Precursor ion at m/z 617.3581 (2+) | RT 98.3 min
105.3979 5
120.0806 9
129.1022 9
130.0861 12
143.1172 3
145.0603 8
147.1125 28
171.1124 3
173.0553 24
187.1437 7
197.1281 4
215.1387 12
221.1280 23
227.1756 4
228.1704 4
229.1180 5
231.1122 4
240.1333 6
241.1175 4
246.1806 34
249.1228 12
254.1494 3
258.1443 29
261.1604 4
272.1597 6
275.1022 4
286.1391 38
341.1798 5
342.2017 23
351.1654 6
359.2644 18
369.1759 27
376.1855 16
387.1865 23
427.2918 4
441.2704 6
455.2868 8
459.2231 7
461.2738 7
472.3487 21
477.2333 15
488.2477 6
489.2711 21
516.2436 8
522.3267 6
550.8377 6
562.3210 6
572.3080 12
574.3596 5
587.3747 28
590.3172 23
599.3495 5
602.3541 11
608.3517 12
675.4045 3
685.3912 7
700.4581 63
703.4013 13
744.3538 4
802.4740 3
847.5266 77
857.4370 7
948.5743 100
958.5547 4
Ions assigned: imm(F) (120.0806); y1-H2O (129.1022); y1-NH3 (130.0861); int GL-CO (143.1172); a2 (145.0603); y1 (147.1125); int GL (171.1124); b2 (173.0553); int LT-CO (187.1437); int LT-H2O (197.1281); int LT (215.1387); int TF-CO (221.1280); int LI (227.1756); y2-H2O (228.1704); int LD (229.1180); int TF-H2O (231.1122); y2 (246.1806); int TF (249.1228); int GLT-H2O (254.1494); a3 (258.1443); int FL (261.1604); int GLT (272.1597); b3 (286.1391); int LDL (342.2017); y3 (359.2644); b4-H2O (369.1759); int FLD (376.1855); b4 (387.1865); int DLIV (441.2704); int LDLI (455.2868); y4 (472.3487); int TFLD (477.2333); int FLDL (489.2711); b5-H2O (516.2436); y9-H2O++ (522.3267); y10-H2O++ (550.8377); y5 (587.3747); prec-H2O++ (608.3517); y6 (700.4581); b7-H2O (744.3538); y7 (847.5266); b8-H2O (857.4370); y8 (948.5743)
Peptide matches: {"DGLTFLDLIVK": "99%"}
Molecular formula: C58H96N12O17; Calculated monoisotopic mass: 1232.7016 Da; Error: +0.0 ppm; Bonds covered: 9 of 10; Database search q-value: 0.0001; Species: Marchantia polymorpha; Measured neutral mass: 1232.702 Da; Order not shown by the fragments: D1-G2

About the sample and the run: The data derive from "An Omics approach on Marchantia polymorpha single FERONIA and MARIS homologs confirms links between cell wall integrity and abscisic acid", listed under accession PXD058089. organism=Marchantia polymorpha. Conditions of this sample: run type: fraction series; material: thallus with rhizoids; pooled conditions: Tak-1, Tak-2, Mpfer-1, Mpmri-1; extract: strong cation exchange fractionation; fraction: SCX fraction 7. Digest: trypsin. Fragmentation was carried out by HCD, with Q Exactive Plus as the instrument.